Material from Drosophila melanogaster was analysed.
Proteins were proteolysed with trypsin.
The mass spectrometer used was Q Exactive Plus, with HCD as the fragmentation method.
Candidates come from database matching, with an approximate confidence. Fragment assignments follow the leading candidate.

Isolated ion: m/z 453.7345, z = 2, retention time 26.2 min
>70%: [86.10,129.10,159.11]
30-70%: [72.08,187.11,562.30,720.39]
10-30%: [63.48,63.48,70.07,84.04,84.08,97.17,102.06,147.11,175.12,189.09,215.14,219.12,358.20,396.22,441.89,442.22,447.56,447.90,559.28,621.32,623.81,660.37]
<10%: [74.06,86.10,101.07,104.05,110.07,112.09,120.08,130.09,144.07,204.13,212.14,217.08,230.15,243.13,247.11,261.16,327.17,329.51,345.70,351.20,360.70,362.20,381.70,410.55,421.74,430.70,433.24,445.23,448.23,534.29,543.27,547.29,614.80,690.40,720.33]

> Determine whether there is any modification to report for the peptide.
Negative.

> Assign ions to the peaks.
147.11 y1 +K; 204.13 y2 +G; 351.20 y3 +F; 562.30 y5 +PN; 690.40 y6 +K; 345.70 y6^2; 396.22 y7^2 +T; 217.08 b2 +DT; 129.10 y1-18; 130.09 y1-17; 187.11 y2-17; 327.17 b3-18; 189.09 a2; 445.23 prec-17^2; 70.07 immonium P; 74.06 immonium T; 84.08 immonium K-17; 120.08 immonium F

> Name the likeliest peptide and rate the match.
* DTKPNFGK [fairly high, 90%]

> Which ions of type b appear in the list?
b2.

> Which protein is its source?
DNA-binding protein modulo (mod, P13469), residues 513 to 520.

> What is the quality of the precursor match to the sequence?
theoretical_mz=453.7376; error=-6.9 ppm.